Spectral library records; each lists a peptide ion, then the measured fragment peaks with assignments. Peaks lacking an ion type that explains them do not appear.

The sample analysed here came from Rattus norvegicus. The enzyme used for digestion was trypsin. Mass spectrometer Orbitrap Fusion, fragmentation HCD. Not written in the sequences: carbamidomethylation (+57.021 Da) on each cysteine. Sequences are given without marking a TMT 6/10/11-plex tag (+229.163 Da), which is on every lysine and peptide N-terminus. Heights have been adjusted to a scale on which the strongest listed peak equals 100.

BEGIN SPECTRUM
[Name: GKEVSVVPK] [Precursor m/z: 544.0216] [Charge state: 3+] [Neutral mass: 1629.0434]
1) 230.17, 100 intact tag
2) 237.17, 3 y_2^2
3) 376.28, 29 y_1
4) 387.25, 22 b_3^2
5) 436.78, 13 b_4^2
6) 471.30, 7 b_5-H2O^2
7) 473.33, 68 y_2
8) 480.30, 45 b_5^2
9) 520.83, 3 b_6-H2O^2
10) 529.83, 25 b_6^2
11) 572.40, 9 y_3
12) 579.37, 12 b_7^2
13) 758.50, 5 y_5
14) 773.49, 4 b_3
15) 872.55, 5 b_4
16) 959.59, 12 b_5
17) 1030.67, 5 a_6
18) 1040.65, 3 b_6-H2O
19) 1058.66, 9 b_6
20) 1157.73, 5 b_7
END SPECTRUM
Chance of being right: 99%

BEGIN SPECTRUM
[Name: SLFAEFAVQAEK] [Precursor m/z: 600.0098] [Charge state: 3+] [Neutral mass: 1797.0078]
1) 120.08, 53 imm. F
2) 201.09, 4 AE internal
3) 228.13, 4 VQ internal
4) 230.17, 37 intact tag
5) 317.20, 6 b_1
6) 343.71, 9 y_4-H2O^2
7) 376.28, 45 y_1
8) 430.29, 14 b_2
9) 487.31, 9 y_2-H2O
10) 505.32, 30 y_2
11) 576.36, 38 y_3
12) 620.40, 3 a_4
13) 648.39, 30 b_4
14) 686.40, 4 y_4-H2O
15) 687.39, 12 y_4-NH3
16) 704.41, 24 y_4
17) 749.44, 8 a_5
18) 777.44, 100 b_5
19) 803.48, 6 y_5
20) 896.51, 7 a_6
21) 924.50, 26 b_6
22) 995.54, 25 b_7
END SPECTRUM
Chance of being right: 99%

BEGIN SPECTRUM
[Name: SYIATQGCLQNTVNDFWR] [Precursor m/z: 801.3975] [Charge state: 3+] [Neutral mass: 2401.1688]
1) 120.08, 9 imm. F
2) 133.04, 10 imm. C(cam)
3) 158.09, 8 y_1-NH3
4) 159.09, 13 imm. W
5) 175.12, 33 y_1
6) 186.09, 5 QG internal
7) 218.06, 6 GC internal
8) 230.08, 5 ND internal
9) 230.11, 10 TQ internal
10) 230.17, 21 intact tag
11) 246.13, 11 y_3-NH3^2
12) 317.20, 25 b_1
13) 329.15, 5 VND internal
14) 334.16, 5 FW internal
15) 344.17, 16 y_2-NH3
16) 361.20, 15 y_2
17) 377.15, 9 NDF internal
18) 452.27, 19 a_2
19) 462.26, 6 b_2-H2O
20) 480.27, 83 b_2
21) 508.27, 52 y_3
22) 565.36, 24 a_3
23) 593.35, 96 b_3
24) 623.29, 11 y_4
25) 636.39, 7 a_4
26) 664.39, 100 b_4
27) 720.31, 7 y_5-NH3
28) 737.34, 23 y_5
29) 737.44, 6 a_5
30) 747.42, 24 b_5-H2O
31) 765.43, 36 b_5
32) 836.40, 20 y_6
33) 875.48, 9 b_6-H2O
34) 893.49, 17 b_6
35) 937.45, 19 y_7
36) 950.51, 21 b_7
37) 1034.47, 12 y_8-NH3
38) 1051.49, 29 y_8
39) 1082.55, 11 a_8
40) 1110.54, 10 b_8
41) 1162.53, 14 y_9-NH3
42) 1179.55, 14 y_9
43) 1292.64, 7 y_10
END SPECTRUM
Chance of being right: 99%